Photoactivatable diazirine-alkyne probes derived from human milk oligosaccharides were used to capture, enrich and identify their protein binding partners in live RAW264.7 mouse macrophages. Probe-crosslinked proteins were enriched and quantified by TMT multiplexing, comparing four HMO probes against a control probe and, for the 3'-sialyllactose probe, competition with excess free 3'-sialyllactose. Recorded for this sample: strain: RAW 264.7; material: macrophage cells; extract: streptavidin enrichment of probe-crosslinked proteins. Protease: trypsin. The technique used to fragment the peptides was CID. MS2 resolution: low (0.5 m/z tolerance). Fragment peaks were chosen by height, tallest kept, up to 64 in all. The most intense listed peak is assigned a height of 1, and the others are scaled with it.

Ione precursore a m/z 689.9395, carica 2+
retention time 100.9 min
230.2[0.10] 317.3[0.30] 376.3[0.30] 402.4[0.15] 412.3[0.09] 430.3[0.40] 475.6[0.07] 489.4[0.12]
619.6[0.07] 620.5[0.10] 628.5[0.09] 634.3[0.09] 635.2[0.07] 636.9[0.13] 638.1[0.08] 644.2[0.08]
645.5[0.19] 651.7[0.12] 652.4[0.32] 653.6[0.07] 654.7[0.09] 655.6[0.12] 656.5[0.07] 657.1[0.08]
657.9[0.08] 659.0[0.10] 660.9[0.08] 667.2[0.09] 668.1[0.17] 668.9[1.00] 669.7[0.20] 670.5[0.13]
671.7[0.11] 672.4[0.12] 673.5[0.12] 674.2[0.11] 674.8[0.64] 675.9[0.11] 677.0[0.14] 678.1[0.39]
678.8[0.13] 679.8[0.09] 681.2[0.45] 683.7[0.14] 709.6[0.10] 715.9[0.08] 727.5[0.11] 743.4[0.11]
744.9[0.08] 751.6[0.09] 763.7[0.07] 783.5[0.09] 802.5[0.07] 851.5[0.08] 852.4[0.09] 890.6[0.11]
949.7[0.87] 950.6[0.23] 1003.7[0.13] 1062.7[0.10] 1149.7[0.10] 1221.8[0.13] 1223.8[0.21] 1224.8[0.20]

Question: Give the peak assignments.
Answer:
  317.3 b1
  376.3 y1
  402.4 a2
  412.3 b2-18
  430.3 b2
  475.6 y6^2
  489.4 y2
  628.5 b4
  652.4 y3
  653.6 y3 M+1
  681.2 prec-18^2
  727.5 b5
  751.6 y4
  890.6 b6
  949.7 y6
  950.6 y6 M+1
  1003.7 b7
  1062.7 y7

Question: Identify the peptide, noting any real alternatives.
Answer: (tmt)-SLPTVYLK(tmt)
Confidence in the match: very high, 99%

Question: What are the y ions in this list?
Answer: y1, y2, y3, y4, y6 and y7.

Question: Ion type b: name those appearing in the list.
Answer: b1, b2, b4, b5, b6 and b7.